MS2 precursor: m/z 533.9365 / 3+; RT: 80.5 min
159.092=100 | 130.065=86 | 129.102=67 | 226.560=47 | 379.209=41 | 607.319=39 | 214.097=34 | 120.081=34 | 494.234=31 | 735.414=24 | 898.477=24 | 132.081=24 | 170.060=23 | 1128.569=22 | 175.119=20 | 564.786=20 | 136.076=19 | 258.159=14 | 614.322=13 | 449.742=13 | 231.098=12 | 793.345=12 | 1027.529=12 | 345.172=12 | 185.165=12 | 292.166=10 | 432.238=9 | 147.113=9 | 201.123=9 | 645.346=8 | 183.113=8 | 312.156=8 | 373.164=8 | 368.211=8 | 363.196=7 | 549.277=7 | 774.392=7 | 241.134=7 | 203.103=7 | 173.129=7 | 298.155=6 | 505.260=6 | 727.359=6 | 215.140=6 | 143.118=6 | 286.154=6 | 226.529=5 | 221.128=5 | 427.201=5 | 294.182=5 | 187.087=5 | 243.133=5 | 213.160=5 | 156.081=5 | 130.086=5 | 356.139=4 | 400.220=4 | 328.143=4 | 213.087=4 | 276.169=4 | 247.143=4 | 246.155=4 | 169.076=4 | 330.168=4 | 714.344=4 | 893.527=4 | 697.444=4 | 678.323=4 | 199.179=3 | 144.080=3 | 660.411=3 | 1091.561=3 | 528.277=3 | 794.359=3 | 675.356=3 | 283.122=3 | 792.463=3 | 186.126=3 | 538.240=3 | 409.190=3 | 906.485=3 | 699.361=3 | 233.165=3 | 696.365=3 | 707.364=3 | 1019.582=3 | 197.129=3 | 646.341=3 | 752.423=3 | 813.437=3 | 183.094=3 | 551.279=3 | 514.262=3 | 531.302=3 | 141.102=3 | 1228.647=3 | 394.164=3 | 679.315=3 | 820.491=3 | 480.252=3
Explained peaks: y1 = 175.119, y3 = 379.209, y4 = 494.234, y5 = 607.319, y6 = 735.414, y6(2+) = 368.211, y7 = 898.477, y7(2+) = 449.742, y8 = 1027.529, y8(2+) = 514.262, y9 = 1128.569, y9(2+) = 564.786, y10(2+) = 614.322, y11(2+) = 707.364, b2 = 373.164, y8-H2O(2+) = 505.260, a2 = 345.172, VT-CO internal = 173.129, VT-H2O internal = 183.113, VT internal = 201.123, TE-CO internal = 203.103, TE-H2O internal = 213.087, TE internal = 231.098, WV-CO internal = 258.159, WV internal = 286.154, YK internal = 292.166, VTE-H2O internal = 312.156, VTE internal = 330.168, TEY internal = 394.164, immonium F = 120.081, immonium Y = 136.076, immonium W = 159.092
Top candidate: WWVTEYKIDGFR
Chance of being right: 99%
Elemental formula: C78H106N18O19
Precursor mass error: -0.3 ppm
Backbone bonds with an ion: 10 of 11
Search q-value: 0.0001
Residues whose order the peaks leave open: G10-F11

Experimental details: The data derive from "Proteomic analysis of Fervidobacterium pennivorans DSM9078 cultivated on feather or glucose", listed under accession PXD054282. The sample originates from Fervidobacterium pennivorans DSM 9078. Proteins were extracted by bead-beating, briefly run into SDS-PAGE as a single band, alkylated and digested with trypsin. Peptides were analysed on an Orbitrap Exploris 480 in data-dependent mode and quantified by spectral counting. Sample conditions: strain: DSM 9078; genome: CP003260. Protein cleavage by trypsin. Tandem mass spectra were obtained on Orbitrap Exploris 480.